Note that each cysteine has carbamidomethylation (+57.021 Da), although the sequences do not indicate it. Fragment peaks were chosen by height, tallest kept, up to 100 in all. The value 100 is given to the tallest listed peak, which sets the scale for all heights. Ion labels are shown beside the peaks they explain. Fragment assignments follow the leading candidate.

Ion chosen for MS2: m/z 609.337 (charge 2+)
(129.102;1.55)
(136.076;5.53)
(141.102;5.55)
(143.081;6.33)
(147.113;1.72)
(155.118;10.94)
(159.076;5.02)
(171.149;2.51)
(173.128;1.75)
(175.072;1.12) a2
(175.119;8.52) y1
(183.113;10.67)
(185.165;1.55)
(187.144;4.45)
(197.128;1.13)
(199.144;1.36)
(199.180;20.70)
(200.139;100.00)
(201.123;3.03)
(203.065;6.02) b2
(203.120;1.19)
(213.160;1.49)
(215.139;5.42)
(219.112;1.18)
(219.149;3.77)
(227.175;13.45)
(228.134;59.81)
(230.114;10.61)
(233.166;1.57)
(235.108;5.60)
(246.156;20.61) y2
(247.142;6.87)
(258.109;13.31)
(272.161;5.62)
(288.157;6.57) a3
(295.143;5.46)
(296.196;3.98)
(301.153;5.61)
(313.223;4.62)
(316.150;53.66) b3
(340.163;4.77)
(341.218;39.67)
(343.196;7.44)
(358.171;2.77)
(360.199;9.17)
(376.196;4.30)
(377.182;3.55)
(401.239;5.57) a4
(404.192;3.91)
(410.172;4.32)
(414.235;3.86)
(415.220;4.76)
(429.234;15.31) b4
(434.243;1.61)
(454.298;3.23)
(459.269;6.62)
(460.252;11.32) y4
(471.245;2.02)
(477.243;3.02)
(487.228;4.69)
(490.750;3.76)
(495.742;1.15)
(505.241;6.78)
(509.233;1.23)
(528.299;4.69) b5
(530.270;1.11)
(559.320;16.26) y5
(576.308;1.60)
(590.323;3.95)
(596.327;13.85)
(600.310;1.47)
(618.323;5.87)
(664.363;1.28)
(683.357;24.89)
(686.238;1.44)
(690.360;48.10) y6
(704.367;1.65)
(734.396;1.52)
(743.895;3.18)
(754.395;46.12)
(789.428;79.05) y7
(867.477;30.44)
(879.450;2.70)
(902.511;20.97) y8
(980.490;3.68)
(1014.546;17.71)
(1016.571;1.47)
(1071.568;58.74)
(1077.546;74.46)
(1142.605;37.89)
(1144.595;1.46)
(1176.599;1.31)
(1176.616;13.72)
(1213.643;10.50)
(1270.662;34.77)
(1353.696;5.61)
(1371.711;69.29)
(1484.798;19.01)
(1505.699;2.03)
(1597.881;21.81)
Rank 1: SDLIVMVVDAR
Match confidence: strong
Close rivals: nothing close
Formula: C52H92N14O17S; Monoisotopic mass: 1216.6486 Da; Matched intensity: 23%; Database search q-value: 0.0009; Measured neutral mass: 1216.659 Da; Order taken from the database: S1-D2, V8-D9

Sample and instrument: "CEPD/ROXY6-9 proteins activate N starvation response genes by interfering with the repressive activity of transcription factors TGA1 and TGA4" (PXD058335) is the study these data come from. The origin of the sample is Arabidopsis thaliana. Roots labeled with 150 µM biotin for 1 h; streptavidin bead enrichment of biotinylated proteins, SDS-PAGE in-gel trypsin digest, C18 StageTip cleanup; nanoLC-MS/MS on Q Exactive HF, DDA top10 HCD. The sample: strain: Col-0; material: root; treatment: biotin 150 µM, 1 h; extract: streptavidin pull-down of biotinylated proteins. Protease for the digest: trypsin. Instrument | Q Exactive HF. Where isotope peaks gave a fragment's charge, it was converted to its singly charged m/z.